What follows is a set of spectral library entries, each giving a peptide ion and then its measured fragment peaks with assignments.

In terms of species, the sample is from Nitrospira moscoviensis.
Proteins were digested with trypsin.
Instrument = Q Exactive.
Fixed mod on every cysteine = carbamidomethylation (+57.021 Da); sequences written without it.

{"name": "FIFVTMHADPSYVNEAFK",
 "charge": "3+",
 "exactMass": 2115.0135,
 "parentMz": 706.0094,
 "mass": [147.112, 169.096, 173.128, 185.164, 187.107, 201.122, 209.102, 214.117, 219.148, 233.164, 234.143, 244.091, 247.143, 261.158, 269.105, 282.180, 294.180, 300.191, 315.129, 324.128, 330.180, 348.190, 365.217, 370.152, 448.274, 556.216, 588.295, 595.343, 608.300, 616.290, 689.320, 690.313, 753.410, 802.351, 900.478, 1014.520, 1054.514, 1113.589, 1169.540, 1240.577],
 "RelativeIntensity": [119, 62, 61, 102, 101, 82, 74, 78, 131, 1000, 101, 54, 86, 249, 66, 381, 161, 129, 63, 125, 77, 106, 81, 75, 84, 89, 59, 59, 99, 58, 70, 56, 205, 134, 133, 288, 273, 117, 89, 90],
 "annotation": ["y1", "", "VT-CO internal", "", "", "VT internal", "HA internal", "VN internal", "FV-CO internal", "a2", "", "NE internal", "FV internal", "b2", "MH internal", "", "y2", "", "NEA internal", "HAD internal", "", "y3-NH3", "y3", "TMH internal", "", "", "", "", "y5", "", "y12 2+", "", "", "", "", "", "y9", "", "y10", "y11"]}
Reliability: secure

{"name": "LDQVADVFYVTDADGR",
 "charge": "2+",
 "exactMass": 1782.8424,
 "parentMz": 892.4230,
 "mass": [131.080, 159.076, 175.119, 200.138, 201.122, 229.117, 232.140, 244.091, 270.105, 274.102, 286.138, 318.179, 329.180, 343.159, 357.175, 396.187, 397.170, 414.198, 418.202, 447.255, 456.240, 467.188, 594.323, 632.263, 634.277, 651.346, 733.344, 762.375, 890.431, 896.409, 907.463, 1020.540, 1043.474, 1133.620, 1142.543, 1257.567, 1328.602, 1337.709, 1427.688, 1438.741],
 "RelativeIntensity": [195, 388, 133, 123, 130, 205, 1000, 294, 143, 681, 144, 132, 168, 145, 768, 122, 126, 128, 438, 244, 138, 137, 156, 154, 233, 402, 248, 223, 300, 397, 162, 316, 771, 258, 395, 430, 720, 160, 149, 117],
 "annotation": ["", "", "y1", "", "a2", "b2", "y2", "DQ internal", "", "", "VAD internal", "", "a3", "DQV internal", "b3", "", "", "DQVA internal", "y4", "", "b4", "", "", "", "y6", "", "y7", "", "", "y8", "", "", "y9", "", "y10", "y11", "y12", "", "", ""]}
Reliability: secure

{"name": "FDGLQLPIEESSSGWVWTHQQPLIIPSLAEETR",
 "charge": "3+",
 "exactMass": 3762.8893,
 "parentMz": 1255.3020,
 "mass": [263.101, 276.166, 286.138, 299.171, 320.123, 387.201, 388.189, 405.209, 414.196, 433.207, 450.232, 469.228, 527.281, 544.237, 561.263, 629.329, 646.354, 674.348, 805.405, 902.452, 1015.537, 1128.611, 1338.752, 1449.788, 1466.809, 1545.774, 1577.855, 1594.866, 1602.807, 1624.727, 1731.928, 1752.803, 1753.778, 1832.973, 2019.076, 2020.031, 2076.029, 2189.083, 2190.126, 2191.067],
 "RelativeIntensity": [111, 151, 166, 199, 430, 143, 104, 273, 168, 201, 75, 102, 108, 143, 178, 104, 86, 124, 78, 1000, 431, 98, 698, 89, 178, 255, 94, 145, 92, 84, 162, 119, 172, 137, 150, 128, 89, 110, 136, 84],
 "annotation": ["b2", "y2", "DGL internal", "GLQ internal", "b3", "y3-H2O", "", "y3", "DGLQ internal", "b4", "", "PIEE internal", "", "b5-NH3", "b5", "", "a6", "b6", "y7", "y8", "y9", "y10", "y12", "y13-NH3", "y13", "y27 2+", "y14-NH3", "y14", "", "", "y15", "", "", "y16", "", "", "", "", "", ""]}
Reliability: secure